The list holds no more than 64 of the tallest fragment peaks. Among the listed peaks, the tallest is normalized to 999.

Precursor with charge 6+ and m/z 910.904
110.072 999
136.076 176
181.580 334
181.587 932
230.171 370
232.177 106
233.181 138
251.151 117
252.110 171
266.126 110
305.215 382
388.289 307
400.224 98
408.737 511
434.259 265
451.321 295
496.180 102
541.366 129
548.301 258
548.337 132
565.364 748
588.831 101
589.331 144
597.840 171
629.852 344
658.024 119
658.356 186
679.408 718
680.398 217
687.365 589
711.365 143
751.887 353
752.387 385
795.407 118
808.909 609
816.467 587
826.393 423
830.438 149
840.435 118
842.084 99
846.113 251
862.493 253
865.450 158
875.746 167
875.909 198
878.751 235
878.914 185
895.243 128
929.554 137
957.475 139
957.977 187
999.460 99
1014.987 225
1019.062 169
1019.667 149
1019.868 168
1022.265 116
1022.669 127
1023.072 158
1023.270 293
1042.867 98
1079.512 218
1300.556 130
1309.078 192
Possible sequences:
1) [TMTpro]-ENYDK[TMTpro]DENIS[Phospho]DDENNDDQHNNS[Phospho]DK[TMTpro]DDDQHIHNNK[TMTpro]	99%
Formula: C192[13C]28H337N57[15N]8O92P2
Theoretical neutral mass: 5459.3867 Da
Intensity explained: 62%
From protein: WD repeat-containing protein (PF3D7_0725300, Q8IBJ8)
Protein positions: 403-436
Measured neutral mass: 5459.380 Da
Residues whose order the peaks leave open: S10-D23, K24-D27, Q28-H29
Peak identities: 451.321 = y1, 565.364 = y2, 679.408 = y3, 816.467 = y4, 408.737 = y4++, 929.554 = y5, 597.840 = y7++, 658.024 = y11+++, 434.259 = b1, 548.301 = b2, 711.365 = b3, 826.393 = b4, 629.852 = b5++, 687.365 = b6++, 751.887 = b7++, 808.909 = b8++, 865.450 = b9++, 548.337 = y2-NH3, 400.224 = y4-NH3++, 589.331 = y7-NH3++, 957.475 = b11-H3PO4++, 1014.987 = b12-H3PO4++, 1079.512 = b13-H3PO4++, 251.151 = HI internal, 252.110 = HN internal, 266.126 = QH internal, 496.180 = DDQH internal, 110.072 = Imm-H, 136.076 = Imm-Y, 305.215 = cleaved tag, 658.356 = y11+++ M+1, 752.387 = b7++ M+1, 957.977 = b11-H3PO4++ M+1

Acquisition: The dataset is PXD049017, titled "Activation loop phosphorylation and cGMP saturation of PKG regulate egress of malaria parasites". The biological material was derived from Plasmodium falciparum 3D7. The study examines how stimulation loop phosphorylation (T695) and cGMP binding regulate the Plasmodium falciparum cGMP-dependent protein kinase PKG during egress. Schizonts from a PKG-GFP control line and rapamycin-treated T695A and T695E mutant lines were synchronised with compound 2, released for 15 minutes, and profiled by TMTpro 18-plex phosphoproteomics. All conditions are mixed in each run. Sample details: strain: 3D7; material: schizonts; treatment: compound 2 for 2 h then washout for 15 min; extract: phosphopeptides (SMOAC TiO2 and Fe-NTA), high pH reversed-phase fraction; tmt mix: PKG-GFP control, pkg T695A and pkg T695E lines (rapamycin treated), 3 biological x 2 technical replicates; fraction: 4. The protease here was trypsin. Fragmentation was carried out by HCD, with Orbitrap Eclipse as the instrument.